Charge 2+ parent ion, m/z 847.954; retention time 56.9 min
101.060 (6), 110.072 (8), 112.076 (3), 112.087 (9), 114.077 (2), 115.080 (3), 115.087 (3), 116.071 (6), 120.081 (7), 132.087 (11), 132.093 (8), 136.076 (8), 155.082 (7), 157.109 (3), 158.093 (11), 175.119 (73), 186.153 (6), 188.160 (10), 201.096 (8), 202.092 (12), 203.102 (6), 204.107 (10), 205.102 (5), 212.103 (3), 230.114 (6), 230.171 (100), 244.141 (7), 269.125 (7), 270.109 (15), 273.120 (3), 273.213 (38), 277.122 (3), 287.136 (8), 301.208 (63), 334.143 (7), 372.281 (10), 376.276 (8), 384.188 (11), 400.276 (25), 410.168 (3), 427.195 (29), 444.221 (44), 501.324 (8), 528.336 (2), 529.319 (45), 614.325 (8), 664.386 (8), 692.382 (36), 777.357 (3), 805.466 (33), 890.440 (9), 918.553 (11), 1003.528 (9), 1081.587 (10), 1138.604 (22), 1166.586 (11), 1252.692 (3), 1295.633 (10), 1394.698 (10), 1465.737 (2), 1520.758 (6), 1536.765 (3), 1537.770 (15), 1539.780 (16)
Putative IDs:
#1 (tmt)-AVEYLLM(diox)GIPGDR: 0.90
Mods: a TMT 6/10/11-plex tag on the N-terminus and dioxidation on M7
Chemical formula: C72[13C]4H124N17[15N]O23S
Theoretical neutral mass: 1693.8912 Da
Share of listed intensity explained: 76%
Bonds covered: 10 of 12
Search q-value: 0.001
Taxon: Mus musculus
Stretches of unproven order: P10-D12
Annotation: Imm-R-NH3 112.087, Imm-Y 136.076, PG internal 155.082, y1-H2O 157.109, y1-NH3 158.093, y1 175.119, intact tag 230.171, PGD internal 270.109, y2-NH3 273.120, a1 273.213, LM(diox) internal 277.122, b1 301.208, LM(diox)G internal 334.143, a2 372.281, b2 400.276, y4-NH3 427.195, y4 444.221, a3 501.324, b3 529.319, y6 614.325, a4 664.386, b4 692.382, y7 777.357, b5 805.466, y8 890.440, b6 918.553, y9 1003.528, b7 1081.587, b8 1138.604, y10 1166.586, y11 1295.633, y12 1394.698

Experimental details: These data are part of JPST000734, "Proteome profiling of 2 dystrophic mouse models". organism=Mus musculus. Conditions of this sample: strain: C57BL/6 background; material: tibialis anterior muscle; health: mixed: healthy and Duchenne muscular dystrophy models; multiplexed genotypes: wild type, mdx, mdx52 (3 mice each); fraction: IEF fraction 37. Digestion was done with trypsin. Mass spectrometer Q Exactive, fragmentation HCD.